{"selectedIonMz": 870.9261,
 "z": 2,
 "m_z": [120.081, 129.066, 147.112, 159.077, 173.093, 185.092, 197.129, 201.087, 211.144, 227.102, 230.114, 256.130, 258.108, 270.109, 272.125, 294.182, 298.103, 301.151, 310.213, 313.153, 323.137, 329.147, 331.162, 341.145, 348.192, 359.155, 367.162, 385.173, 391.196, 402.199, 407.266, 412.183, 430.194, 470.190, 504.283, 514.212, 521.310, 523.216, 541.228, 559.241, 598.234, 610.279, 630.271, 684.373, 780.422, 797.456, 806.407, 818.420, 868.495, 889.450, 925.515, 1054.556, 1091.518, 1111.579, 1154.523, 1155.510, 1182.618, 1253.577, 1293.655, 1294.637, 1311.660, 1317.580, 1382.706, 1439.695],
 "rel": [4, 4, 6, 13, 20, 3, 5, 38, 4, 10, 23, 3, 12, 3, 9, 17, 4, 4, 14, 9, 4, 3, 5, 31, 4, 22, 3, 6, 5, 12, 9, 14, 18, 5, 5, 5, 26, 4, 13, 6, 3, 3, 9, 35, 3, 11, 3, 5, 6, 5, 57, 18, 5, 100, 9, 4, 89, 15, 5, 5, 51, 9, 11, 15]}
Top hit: AETGAEAGEGALYNLFK
Posterior probability: 0.98
Modified residues: none; Error: +0.6 ppm; Intensity explained: 81%; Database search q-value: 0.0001; Protein's organism: Trichoplusia ni
Fragment annotation: 120.08 -> imm. F | 129.07 -> int. GA | 147.11 -> y_1 | 159.08 -> int. TG | 173.09 -> a_2 | 201.09 -> b_2 | 230.11 -> int. TGA | 258.11 -> int. GAE | 272.13 -> int. AEA | 294.18 -> y_2 | 329.15 -> int. GAEA | 331.16 -> a_4 | 341.15 -> b_4-H2O | 348.19 -> int. ALY | 359.16 -> b_4 | 391.20 -> int. LYN | 402.20 -> a_5 | 407.27 -> y_3 | 412.18 -> b_5-H2O | 430.19 -> b_5 | 504.28 -> y_4-NH3 | 521.31 -> y_4 | 541.23 -> b_6-H2O | 559.24 -> b_6 | 630.27 -> b_7 | 684.37 -> y_5 | 797.46 -> y_6 | 868.50 -> y_7 | 925.52 -> y_8 | 1054.56 -> y_9 | 1111.58 -> y_10 | 1182.62 -> y_11 | 1293.66 -> y_12-H2O | 1294.64 -> y_12-NH3 | 1311.66 -> y_12 | 1382.71 -> y_13

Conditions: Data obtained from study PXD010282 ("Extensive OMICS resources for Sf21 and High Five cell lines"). Species listed for the study: Spodoptera frugiperda and Trichoplusia ni. Sample details: strain: High Five; material: cells; extract: tryptic peptides, high pH reversed-phase prefractionated; method: MaxQuant Andromeda peak list, HCD FTMS. Peptides were generated by digestion with trypsin. Charge deconvolution was applied to those fragments whose charge was readable.